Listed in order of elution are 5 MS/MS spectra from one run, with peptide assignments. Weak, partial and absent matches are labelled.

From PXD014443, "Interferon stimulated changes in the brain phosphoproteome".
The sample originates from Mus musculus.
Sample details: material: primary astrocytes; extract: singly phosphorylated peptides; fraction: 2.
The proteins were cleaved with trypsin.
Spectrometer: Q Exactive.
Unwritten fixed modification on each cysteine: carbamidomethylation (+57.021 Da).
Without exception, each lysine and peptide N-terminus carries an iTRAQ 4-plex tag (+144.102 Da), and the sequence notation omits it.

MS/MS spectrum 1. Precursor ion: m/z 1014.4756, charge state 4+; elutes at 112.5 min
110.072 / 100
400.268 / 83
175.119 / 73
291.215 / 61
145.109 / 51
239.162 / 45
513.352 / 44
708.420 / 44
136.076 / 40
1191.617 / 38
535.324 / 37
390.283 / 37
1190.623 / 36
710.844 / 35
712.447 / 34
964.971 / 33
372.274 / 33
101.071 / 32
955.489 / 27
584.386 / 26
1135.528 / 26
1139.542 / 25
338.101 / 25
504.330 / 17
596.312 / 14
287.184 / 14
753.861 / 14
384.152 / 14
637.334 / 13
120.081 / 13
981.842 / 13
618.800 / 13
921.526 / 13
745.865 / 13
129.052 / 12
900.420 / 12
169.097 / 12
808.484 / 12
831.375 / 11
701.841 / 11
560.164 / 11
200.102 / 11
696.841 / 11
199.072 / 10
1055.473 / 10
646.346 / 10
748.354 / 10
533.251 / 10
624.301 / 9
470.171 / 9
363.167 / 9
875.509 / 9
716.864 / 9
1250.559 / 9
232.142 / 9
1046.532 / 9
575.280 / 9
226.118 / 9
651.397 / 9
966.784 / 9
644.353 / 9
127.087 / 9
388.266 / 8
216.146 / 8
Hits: {"AALLAQY[+79.9663]ADVTDEEDEADKKDDAGASTANVSSDR with an M+1 precursor": "moderate", "AALLAQYADVT[+79.9663]DEEDEADKKDDAGASTANVSSDR with an M+1 precursor": "very low"}
These differ only in where the modification sits.
Peak assignments (best match):
110.072 / 100 "n/a"
400.268 / 83 "b3"
175.119 / 73 "y1"
291.215 / 61 "n/a"
145.109 / 51 "cleaved tag"
239.162 / 45 "n/a"
513.352 / 44 "b4"
708.420 / 44 "n/a"
136.076 / 40 "Y immonium"
1191.617 / 38 "n/a"
535.324 / 37 "n/a"
390.283 / 37 "n/a"
1190.623 / 36 "n/a"
710.844 / 35 "n/a"
712.447 / 34 "b6"
964.971 / 33 "n/a"
372.274 / 33 "a3"
101.071 / 32 "Q immonium"
955.489 / 27 "n/a"
584.386 / 26 "b5"
1135.528 / 26 "y12"
1139.542 / 25 "n/a"
338.101 / 25 "n/a"
504.330 / 17 "n/a"
596.312 / 14 "n/a"
287.184 / 14 "b2"
753.861 / 14 "n/a"
384.152 / 14 "n/a"
637.334 / 13 "y16^3"
120.081 / 13 "n/a"
981.842 / 13 "n/a"
618.800 / 13 "n/a"
921.526 / 13 "n/a"
745.865 / 13 "n/a"
129.052 / 12 "n/a"
900.420 / 12 "n/a"
169.097 / 12 "n/a"
808.484 / 12 "n/a"
831.375 / 11 "n/a"
701.841 / 11 "n/a"
560.164 / 11 "n/a"
200.102 / 11 "internal AGA"
696.841 / 11 "n/a"
199.072 / 10 "n/a"
1055.473 / 10 "n/a"
646.346 / 10 "n/a"
748.354 / 10 "y7"
533.251 / 10 "n/a"
624.301 / 9 "n/a"
470.171 / 9 "n/a"
363.167 / 9 "n/a"
875.509 / 9 "n/a"
716.864 / 9 "n/a"
1250.559 / 9 "y13"
232.142 / 9 "n/a"
1046.532 / 9 "n/a"
575.280 / 9 "n/a"
226.118 / 9 "n/a"
651.397 / 9 "n/a"
966.784 / 9 "n/a"
644.353 / 9 "n/a"
127.087 / 9 "n/a"
388.266 / 8 "n/a"
216.146 / 8 "b1"

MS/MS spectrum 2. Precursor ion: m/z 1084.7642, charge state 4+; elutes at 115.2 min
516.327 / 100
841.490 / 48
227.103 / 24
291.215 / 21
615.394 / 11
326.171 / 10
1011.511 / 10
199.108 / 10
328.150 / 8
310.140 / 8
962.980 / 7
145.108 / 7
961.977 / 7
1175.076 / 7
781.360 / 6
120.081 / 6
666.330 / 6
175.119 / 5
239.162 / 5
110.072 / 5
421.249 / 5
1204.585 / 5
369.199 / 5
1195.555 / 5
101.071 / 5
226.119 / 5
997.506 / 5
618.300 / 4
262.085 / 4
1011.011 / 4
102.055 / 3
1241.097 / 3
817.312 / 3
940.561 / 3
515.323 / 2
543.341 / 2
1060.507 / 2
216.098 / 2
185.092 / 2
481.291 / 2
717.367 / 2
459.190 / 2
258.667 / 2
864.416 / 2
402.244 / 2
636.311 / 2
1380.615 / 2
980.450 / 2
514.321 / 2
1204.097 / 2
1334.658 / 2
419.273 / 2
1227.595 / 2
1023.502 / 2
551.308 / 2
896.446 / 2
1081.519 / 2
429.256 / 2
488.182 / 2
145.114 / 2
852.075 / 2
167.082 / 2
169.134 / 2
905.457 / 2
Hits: {"SHS[+79.9663]LDDLQGDADVGKNVPTEMPETCSQNVPEVPQK with an M+2 precursor": "moderate", "SHS[+79.9663]LDDLQGDADVGKNVPTEMPETCSQN[+0.9840]VPEVPQK with an M+1 precursor": "very low"}
The 1 Da shift has two readings: isotope or deamidation.
Peak assignments (best match):
516.327 / 100 "y3"
841.490 / 48 "y6"
227.103 / 24 "internal PE"
291.215 / 21 "y1"
615.394 / 11 "y4"
326.171 / 10 "internal VPE"
1011.511 / 10 "b17-H3PO4^2"
199.108 / 10 "internal PT"
328.150 / 8 "internal PTE"
310.140 / 8 "internal PTE-H2O"
962.980 / 7 "n/a"
145.108 / 7 "cleaved tag"
961.977 / 7 "b16-H3PO4^2"
1175.076 / 7 "b20-H3PO4^2"
781.360 / 6 "b6-H3PO4"
120.081 / 6 "n/a"
666.330 / 6 "b5-H3PO4"
175.119 / 5 "n/a"
239.162 / 5 "n/a"
110.072 / 5 "H immonium"
421.249 / 5 "y6^2"
1204.585 / 5 "n/a"
369.199 / 5 "b2"
1195.555 / 5 "n/a"
101.071 / 5 "Q immonium"
226.119 / 5 "internal PQ"
997.506 / 5 "n/a"
618.300 / 4 "n/a"
262.085 / 4 "internal TC"
1011.011 / 4 "n/a"
102.055 / 3 "E immonium"
1241.097 / 3 "n/a"
817.312 / 3 "n/a"
940.561 / 3 "y7"
515.323 / 2 "n/a"
543.341 / 2 "internal VGKN"
1060.507 / 2 "b17^2"
216.098 / 2 "internal SQ"
185.092 / 2 "n/a"
481.291 / 2 "n/a"
717.367 / 2 "n/a"
459.190 / 2 "internal PTEM"
258.667 / 2 "y3^2"
864.416 / 2 "n/a"
402.244 / 2 "y2-NH3"
636.311 / 2 "n/a"
1380.615 / 2 "b12-H3PO4"
980.450 / 2 "n/a"
514.321 / 2 "n/a"
1204.097 / 2 "n/a"
1334.658 / 2 "n/a"
419.273 / 2 "y2"
1227.595 / 2 "n/a"
1023.502 / 2 "n/a"
551.308 / 2 "b4-H3PO4"
896.446 / 2 "n/a"
1081.519 / 2 "n/a"
429.256 / 2 "n/a"
488.182 / 2 "internal PETC"
145.114 / 2 "n/a"
852.075 / 2 "n/a"
167.082 / 2 "n/a"
169.134 / 2 "n/a"
905.457 / 2 "n/a"

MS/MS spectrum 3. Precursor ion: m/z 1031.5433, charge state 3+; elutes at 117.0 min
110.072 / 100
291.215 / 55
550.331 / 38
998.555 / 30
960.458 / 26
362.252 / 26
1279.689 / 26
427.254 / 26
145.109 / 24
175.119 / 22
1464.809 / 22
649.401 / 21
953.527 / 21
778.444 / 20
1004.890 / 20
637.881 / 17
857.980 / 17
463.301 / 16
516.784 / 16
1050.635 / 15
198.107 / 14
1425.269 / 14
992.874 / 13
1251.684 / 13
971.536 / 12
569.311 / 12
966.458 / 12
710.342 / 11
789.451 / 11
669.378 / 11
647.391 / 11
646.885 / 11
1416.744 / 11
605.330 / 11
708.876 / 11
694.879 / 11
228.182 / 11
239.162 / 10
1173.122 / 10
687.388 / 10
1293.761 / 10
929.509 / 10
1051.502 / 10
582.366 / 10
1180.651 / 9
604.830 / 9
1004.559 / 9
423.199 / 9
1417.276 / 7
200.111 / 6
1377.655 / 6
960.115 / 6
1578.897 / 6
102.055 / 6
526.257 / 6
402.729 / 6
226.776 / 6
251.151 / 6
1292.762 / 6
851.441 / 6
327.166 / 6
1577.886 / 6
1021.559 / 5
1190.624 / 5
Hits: {"RGSLELGNPS[+79.9663]AAHLGDELKEVSTAK with an M+1 precursor": "low", "RGS[+79.9663]LELGNPSAAHLGDELKEVSTAK with an M+1 precursor": "low"}
These differ only in where the modification sits.
Peak assignments (best match):
110.072 / 100 "H immonium"
291.215 / 55 "y1"
550.331 / 38 "y4"
998.555 / 30 "precursor-H3PO4^3"
960.458 / 26 "n/a"
362.252 / 26 "y2"
1279.689 / 26 "b12-H3PO4"
427.254 / 26 "b3-H2O"
145.109 / 24 "cleaved tag"
175.119 / 22 "n/a"
1464.809 / 22 "y11"
649.401 / 21 "y5"
953.527 / 21 "b8-H2O"
778.444 / 20 "y6"
1004.890 / 20 "n/a"
637.881 / 17 "y9-H2O^2"
857.980 / 17 "y13^2"
463.301 / 16 "y3"
516.784 / 16 "n/a"
1050.635 / 15 "y7"
198.107 / 14 "n/a"
1425.269 / 14 "n/a"
992.874 / 13 "n/a"
1251.684 / 13 "n/a"
971.536 / 12 "b8"
569.311 / 12 "b10-H3PO4^2"
966.458 / 12 "n/a"
710.342 / 11 "n/a"
789.451 / 11 "y12^2"
669.378 / 11 "b5-H2O"
647.391 / 11 "y9^2+i"
646.885 / 11 "y9^2"
1416.744 / 11 "b13-H3PO4"
605.330 / 11 "b11-H3PO4^2+i"
708.876 / 11 "b13-H3PO4^2"
694.879 / 11 "n/a"
228.182 / 11 "n/a"
239.162 / 10 "n/a"
1173.122 / 10 "b20-H3PO4^2"
687.388 / 10 "b5"
1293.761 / 10 "y9+i"
929.509 / 10 "n/a"
1051.502 / 10 "n/a"
582.366 / 10 "y8^2"
1180.651 / 9 "n/a"
604.830 / 9 "b11-H3PO4^2"
1004.559 / 9 "n/a"
423.199 / 9 "internal HLGD"
1417.276 / 7 "n/a"
200.111 / 6 "n/a"
1377.655 / 6 "b12"
960.115 / 6 "n/a"
1578.897 / 6 "y12+i"
102.055 / 6 "E immonium"
526.257 / 6 "n/a"
402.729 / 6 "n/a"
226.776 / 6 "n/a"
251.151 / 6 "internal HL"
1292.762 / 6 "y9"
851.441 / 6 "b16-H3PO4^2"
327.166 / 6 "n/a"
1577.886 / 6 "y12"
1021.559 / 5 "n/a"
1190.624 / 5 "n/a"

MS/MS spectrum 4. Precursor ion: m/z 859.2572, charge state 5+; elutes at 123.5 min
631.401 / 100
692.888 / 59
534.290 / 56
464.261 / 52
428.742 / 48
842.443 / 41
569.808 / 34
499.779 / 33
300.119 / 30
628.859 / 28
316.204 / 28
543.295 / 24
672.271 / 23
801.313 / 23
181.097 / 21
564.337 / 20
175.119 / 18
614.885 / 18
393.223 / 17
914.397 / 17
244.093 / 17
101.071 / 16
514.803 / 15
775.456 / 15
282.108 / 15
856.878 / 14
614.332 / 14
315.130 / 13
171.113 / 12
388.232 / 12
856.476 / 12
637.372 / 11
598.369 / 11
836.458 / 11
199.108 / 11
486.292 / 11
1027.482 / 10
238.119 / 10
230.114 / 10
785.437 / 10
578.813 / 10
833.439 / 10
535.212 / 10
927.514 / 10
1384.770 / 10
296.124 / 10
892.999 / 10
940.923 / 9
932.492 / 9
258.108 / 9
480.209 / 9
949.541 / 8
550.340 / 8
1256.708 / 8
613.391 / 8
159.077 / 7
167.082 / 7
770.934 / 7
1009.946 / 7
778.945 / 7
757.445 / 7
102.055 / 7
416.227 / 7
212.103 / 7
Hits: {"DGVSKPVGVEQPSDPTVQDALLDQMS[+79.9663]PKLDPSKR with an M+2 precursor": "high"}
Peak assignments:
631.401 / 100 "y4"
692.888 / 59 "b11^2"
534.290 / 56 "n/a"
464.261 / 52 "n/a"
428.742 / 48 "n/a"
842.443 / 41 "b14^2"
569.808 / 34 "n/a"
499.779 / 33 "n/a"
300.119 / 30 "internal PSD"
628.859 / 28 "b10^2"
316.204 / 28 "y4^2"
543.295 / 24 "n/a"
672.271 / 23 "n/a"
801.313 / 23 "n/a"
181.097 / 21 "internal PT-H2O"
564.337 / 20 "b9^2"
175.119 / 18 "y1"
614.885 / 18 "y8^2"
393.223 / 17 "n/a"
914.397 / 17 "n/a"
244.093 / 17 "internal QD"
101.071 / 16 "Q immonium"
514.803 / 15 "b8^2"
775.456 / 15 "b5"
282.108 / 15 "internal PSD-H2O"
856.878 / 14 "n/a"
614.332 / 14 "n/a"
315.130 / 13 "internal QDA"
171.113 / 12 "internal PT-CO"
388.232 / 12 "b5^2"
856.476 / 12 "n/a"
637.372 / 11 "n/a"
598.369 / 11 "internal PKLD"
836.458 / 11 "y12-H3PO4^2"
199.108 / 11 "internal PT"
486.292 / 11 "b7^2"
1027.482 / 10 "n/a"
238.119 / 10 "n/a"
230.114 / 10 "internal EQ-CO"
785.437 / 10 "n/a"
578.813 / 10 "n/a"
833.439 / 10 "b14-H2O^2"
535.212 / 10 "n/a"
927.514 / 10 "n/a"
1384.770 / 10 "b11"
296.124 / 10 "n/a"
892.999 / 10 "y13-H3PO4^2"
940.923 / 9 "n/a"
932.492 / 9 "b16-H2O^2"
258.108 / 9 "internal EQ"
480.209 / 9 "n/a"
949.541 / 8 "y14-H3PO4^2"
550.340 / 8 "n/a"
1256.708 / 8 "b10"
613.391 / 8 "y4-H2O"
159.077 / 7 "n/a"
167.082 / 7 "n/a"
770.934 / 7 "n/a"
1009.946 / 7 "n/a"
778.945 / 7 "y11-H3PO4^2"
757.445 / 7 "b5-H2O"
102.055 / 7 "E immonium"
416.227 / 7 "b3"
212.103 / 7 "n/a"

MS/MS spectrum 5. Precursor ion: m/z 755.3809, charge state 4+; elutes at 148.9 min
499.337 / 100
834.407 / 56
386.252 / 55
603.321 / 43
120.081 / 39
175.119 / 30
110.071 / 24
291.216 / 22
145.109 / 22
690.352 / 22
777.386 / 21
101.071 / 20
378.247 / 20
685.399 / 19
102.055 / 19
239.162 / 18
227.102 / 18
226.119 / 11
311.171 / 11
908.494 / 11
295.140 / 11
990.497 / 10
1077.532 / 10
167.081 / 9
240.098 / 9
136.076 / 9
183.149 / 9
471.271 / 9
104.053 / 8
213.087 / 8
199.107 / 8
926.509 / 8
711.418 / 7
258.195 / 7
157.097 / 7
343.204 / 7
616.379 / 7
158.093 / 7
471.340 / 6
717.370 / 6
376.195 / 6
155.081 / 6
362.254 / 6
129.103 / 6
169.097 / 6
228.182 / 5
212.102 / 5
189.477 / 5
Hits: {"IQIPDSQPQS[+79.9663]PGPLGSLSGVGSSGGLSNR with an M+2 precursor": "moderate", "IQIPDSQPQSPGPLGS[+79.9663]LSGVGSSGGLSNR with an M+2 precursor": "very low", "IQIPDS[+79.9663]QPQSPGPLGSLSGVGSSGGLSNR with an M+2 precursor": "very low"}
These differ only in where the modification sits.
Peak assignments (best match):
499.337 / 100 "b3"
834.407 / 56 "y9"
386.252 / 55 "b2"
603.321 / 43 "y6"
120.081 / 39 "n/a"
175.119 / 30 "y1"
110.071 / 24 "n/a"
291.216 / 22 "n/a"
145.109 / 22 "cleaved tag"
690.352 / 22 "y7"
777.386 / 21 "y8"
101.071 / 20 "Q immonium"
378.247 / 20 "n/a"
685.399 / 19 "n/a"
102.055 / 19 "n/a"
239.162 / 18 "n/a"
227.102 / 18 "n/a"
226.119 / 11 "internal QP"
311.171 / 11 "n/a"
908.494 / 11 "b7-H2O"
295.140 / 11 "n/a"
990.497 / 10 "y11"
1077.532 / 10 "y12"
167.081 / 9 "n/a"
240.098 / 9 "n/a"
136.076 / 9 "n/a"
183.149 / 9 "n/a"
471.271 / 9 "y4-H2O"
104.053 / 8 "n/a"
213.087 / 8 "internal PD"
199.107 / 8 "n/a"
926.509 / 8 "b7"
711.418 / 7 "b5"
258.195 / 7 "b1"
157.097 / 7 "internal GV"
343.204 / 7 "n/a"
616.379 / 7 "n/a"
158.093 / 7 "y1-NH3"
471.340 / 6 "a3"
717.370 / 6 "n/a"
376.195 / 6 "y3"
155.081 / 6 "internal PG"
362.254 / 6 "n/a"
129.103 / 6 "internal GV-CO"
169.097 / 6 "n/a"
228.182 / 5 "n/a"
212.102 / 5 "n/a"
189.477 / 5 "n/a"